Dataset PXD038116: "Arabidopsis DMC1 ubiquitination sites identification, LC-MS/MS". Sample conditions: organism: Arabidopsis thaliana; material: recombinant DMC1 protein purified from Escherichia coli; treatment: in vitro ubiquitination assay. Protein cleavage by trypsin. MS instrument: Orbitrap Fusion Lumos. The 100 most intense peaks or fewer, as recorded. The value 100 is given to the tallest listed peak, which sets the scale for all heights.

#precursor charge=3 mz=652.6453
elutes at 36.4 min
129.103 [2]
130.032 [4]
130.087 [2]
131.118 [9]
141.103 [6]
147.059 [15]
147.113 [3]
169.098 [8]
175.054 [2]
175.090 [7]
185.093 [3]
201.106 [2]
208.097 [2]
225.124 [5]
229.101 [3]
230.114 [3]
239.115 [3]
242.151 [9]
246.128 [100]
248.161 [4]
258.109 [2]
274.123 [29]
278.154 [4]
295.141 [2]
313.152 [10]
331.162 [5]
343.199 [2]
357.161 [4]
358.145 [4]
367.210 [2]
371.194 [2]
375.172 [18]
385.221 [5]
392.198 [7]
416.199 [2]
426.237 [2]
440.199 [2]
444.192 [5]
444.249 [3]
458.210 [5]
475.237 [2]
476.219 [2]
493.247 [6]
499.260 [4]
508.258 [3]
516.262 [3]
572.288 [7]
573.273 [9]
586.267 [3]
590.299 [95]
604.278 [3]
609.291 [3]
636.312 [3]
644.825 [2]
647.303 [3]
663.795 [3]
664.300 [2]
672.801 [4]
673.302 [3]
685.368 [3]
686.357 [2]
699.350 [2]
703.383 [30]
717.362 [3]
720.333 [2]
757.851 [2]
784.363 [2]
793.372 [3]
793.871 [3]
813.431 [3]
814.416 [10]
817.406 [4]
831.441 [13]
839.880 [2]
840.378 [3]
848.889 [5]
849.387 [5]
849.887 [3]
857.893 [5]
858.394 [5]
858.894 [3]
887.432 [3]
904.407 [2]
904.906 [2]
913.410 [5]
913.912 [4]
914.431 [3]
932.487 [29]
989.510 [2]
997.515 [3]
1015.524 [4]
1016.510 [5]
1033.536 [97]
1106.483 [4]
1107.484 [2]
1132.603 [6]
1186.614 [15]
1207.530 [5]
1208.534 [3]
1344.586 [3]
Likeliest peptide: LQEAGIHTC[Propionamide]N[Deamidated]GLMMHTK
Posterior probability: 90%
Calculated monoisotopic mass: 1954.9063 Da | Share of listed intensity explained: 17% | Residues whose order the peaks leave open: L1-Q2, G5-I6, C9-N10, G11-L12
Matched peaks: y(1)-H2O (129.10); y(1)-NH3 (130.09); y(1) (147.11); b(2)-NH3 (225.12); b(2) (242.15); y(2) (248.16); a(3) (343.20); y(3)-H2O (367.21); b(3) (371.19); y(3) (385.22); y(8)-NH3^2+ (458.21); y(4) (516.26); y(5) (647.30); y(11)-H2O^2+ (663.80); y(11)-H2O^2+ isotope (664.30); y(11)^2+ (672.80); y(11)^2+ isotope (673.30); y(12)-H2O^2+ (720.33); y(13)^2+ (757.85); y(14)-H2O^2+ (784.36); y(14)^2+ (793.37); y(14)^2+ isotope (793.87); y(7) (817.41); y(15)-H2O^2+ (848.89); y(15)-H2O^2+ isotope (849.39); y(15)-H2O^2+ 2nd isotope (849.89); y(15)^2+ (857.89); y(15)^2+ isotope (858.39); y(15)^2+ 2nd isotope (858.89); y(16)-NH3^2+ (913.41); y(16)-NH3^2+ isotope (913.91); y(8)-H2O (914.43); y(9) (1106.48); y(9) isotope (1107.48); y(10) (1207.53); y(10) isotope (1208.53); y(11) (1344.59)